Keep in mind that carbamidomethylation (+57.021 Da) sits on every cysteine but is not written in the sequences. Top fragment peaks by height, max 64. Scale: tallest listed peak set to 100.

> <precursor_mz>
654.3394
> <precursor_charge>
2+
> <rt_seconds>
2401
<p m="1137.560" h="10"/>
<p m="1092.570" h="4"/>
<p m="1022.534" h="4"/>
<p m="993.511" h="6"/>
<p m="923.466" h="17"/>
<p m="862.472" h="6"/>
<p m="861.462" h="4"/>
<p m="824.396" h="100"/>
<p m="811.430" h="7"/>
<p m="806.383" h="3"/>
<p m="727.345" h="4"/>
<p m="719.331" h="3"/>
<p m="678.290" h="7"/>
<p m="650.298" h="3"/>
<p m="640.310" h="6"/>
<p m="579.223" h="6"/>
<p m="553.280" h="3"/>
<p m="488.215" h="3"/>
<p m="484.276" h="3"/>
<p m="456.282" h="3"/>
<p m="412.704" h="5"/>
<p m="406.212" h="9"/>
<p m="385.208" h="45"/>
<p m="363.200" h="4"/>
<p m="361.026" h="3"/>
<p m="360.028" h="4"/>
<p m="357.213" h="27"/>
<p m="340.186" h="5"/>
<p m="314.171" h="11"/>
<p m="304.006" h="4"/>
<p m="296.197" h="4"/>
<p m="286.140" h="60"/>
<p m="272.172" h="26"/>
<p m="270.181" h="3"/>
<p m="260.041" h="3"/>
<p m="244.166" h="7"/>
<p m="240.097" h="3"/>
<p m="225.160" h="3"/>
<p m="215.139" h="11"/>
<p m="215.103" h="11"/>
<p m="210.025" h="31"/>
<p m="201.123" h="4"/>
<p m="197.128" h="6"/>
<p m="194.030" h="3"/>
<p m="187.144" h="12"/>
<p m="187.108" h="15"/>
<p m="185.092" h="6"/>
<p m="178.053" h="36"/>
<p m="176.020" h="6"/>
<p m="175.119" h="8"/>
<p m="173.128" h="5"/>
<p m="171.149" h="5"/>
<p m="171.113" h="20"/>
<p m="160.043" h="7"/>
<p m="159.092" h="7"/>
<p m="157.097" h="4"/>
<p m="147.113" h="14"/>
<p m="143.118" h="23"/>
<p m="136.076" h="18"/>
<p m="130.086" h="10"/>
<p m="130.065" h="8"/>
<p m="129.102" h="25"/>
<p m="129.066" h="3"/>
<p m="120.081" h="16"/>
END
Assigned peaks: 147.113 (y1 +K), 406.212 (y3 +CV), 553.280 (y4 +F), 640.310 (y5 +S), 727.345 (y6 +S), 824.396 (y7 +P), 412.704 (y7^2+), 923.466 (y8 +V), 1022.534 (y9 +V), 1137.560 (y10 +D), 171.113 (b2 +AV), 286.140 (b3 +D), 385.208 (b4 +V), 484.276 (b5 +V), 129.102 (y1-18), 130.086 (y1-17), 806.383 (y7-18), 143.118 (a2), 357.213 (a4), 456.282 (a5), 157.097 (int PS-28), 185.092 (int PS), 187.108 (int VD-28), 197.128 (int VP), 215.103 (int VD), 296.197 (int VVP), 314.171 (int VDV), 579.223 (int PSSFC), 678.290 (int PSSFCV), 120.081 (Imm-F)
Putative peptide: AVDVVPSSFCVK [99%]
Mods: only the fixed ones
Calculated mass: 1306.6591 Da
Error: +3.9 ppm
Matched intensity: 64%
Source protein: NACHT, LRR and PYD domains-containing protein 2 (NLRP2, Q9NX02)
Location: 634-645
Peptide ends: one end was not made by the enzyme
Residues the ladder does not order: A1-V2, C10-V11

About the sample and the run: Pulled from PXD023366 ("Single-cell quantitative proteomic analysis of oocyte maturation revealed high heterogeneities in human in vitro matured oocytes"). Sample source (organism): Homo sapiens. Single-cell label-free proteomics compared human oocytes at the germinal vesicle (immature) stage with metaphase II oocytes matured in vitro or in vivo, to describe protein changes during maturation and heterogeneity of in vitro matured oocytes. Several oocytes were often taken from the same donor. Conditions of this sample: material: oocyte (single cell); time: metaphase II; treatment: in vitro maturation. Proteolysis: trypsin. Run on Q Exactive HF, fragmented with HCD.